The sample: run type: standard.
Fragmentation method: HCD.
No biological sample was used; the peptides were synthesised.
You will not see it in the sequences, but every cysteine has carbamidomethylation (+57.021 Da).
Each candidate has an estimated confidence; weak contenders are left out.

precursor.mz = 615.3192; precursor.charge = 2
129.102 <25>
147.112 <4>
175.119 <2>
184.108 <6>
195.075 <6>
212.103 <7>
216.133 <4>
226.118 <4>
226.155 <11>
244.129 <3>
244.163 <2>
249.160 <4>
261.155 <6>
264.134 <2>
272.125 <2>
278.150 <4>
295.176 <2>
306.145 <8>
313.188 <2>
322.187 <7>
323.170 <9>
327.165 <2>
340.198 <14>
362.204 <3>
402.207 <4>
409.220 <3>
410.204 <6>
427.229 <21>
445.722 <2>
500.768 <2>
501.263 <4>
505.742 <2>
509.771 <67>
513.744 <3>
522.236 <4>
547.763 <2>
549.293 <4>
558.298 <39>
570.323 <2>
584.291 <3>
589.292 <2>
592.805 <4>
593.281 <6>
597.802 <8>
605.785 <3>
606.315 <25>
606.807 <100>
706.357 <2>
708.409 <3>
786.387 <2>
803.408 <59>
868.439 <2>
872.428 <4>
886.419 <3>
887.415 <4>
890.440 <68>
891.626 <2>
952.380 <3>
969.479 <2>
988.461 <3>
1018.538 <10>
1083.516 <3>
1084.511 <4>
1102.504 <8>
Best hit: NPKSPLACTNK
Estimated probability: 99%
Competing matches: none close
Mods: only the fixed ones
Elemental formula: C51H88N16O17S
Calculated mass: 1228.6234 Da
Precursor error: +0.4 ppm
Share of listed intensity explained: 87%
Cleavages seen: 10 of 10
Neutral mass: 1228.624 Da
Residues the ladder does not order: none
Peak annotations: 129.102 = y1-H2O | 147.112 = y1 | 184.108 = a2 | 195.075 = b2-NH3 | 212.103 = b2 | 216.133 = int KS | 226.155 = int PK | 244.129 = y2-NH3 | 261.155 = y2 | 295.176 = int PKS-H2O | 313.188 = int PKS | 322.187 = b3-H2O | 323.170 = b3-NH3 | 340.198 = b3 | 362.204 = y3 | 402.207 = y7²⁺ | 409.220 = b4-H2O | 410.204 = b4-NH3 | 427.229 = b4 | 445.722 = y8²⁺ | 500.768 = y9-H2O²⁺ | 501.263 = y9-NH3²⁺ | 509.771 = y9²⁺ | 522.236 = y4 | 549.293 = y10-H2O²⁺ | 558.298 = y10²⁺ | 593.281 = y5 | 606.315 = prec-H2O²⁺ | 606.807 = prec-NH3²⁺ | 706.357 = y6 | 708.409 = b7 | 786.387 = y7-NH3 | 803.408 = y7 | 868.439 = b8 | 872.428 = y8-H2O | 890.440 = y8 | 969.479 = b9 | 1018.538 = y9 | 1083.516 = b10 | 1084.511 = b10 iso1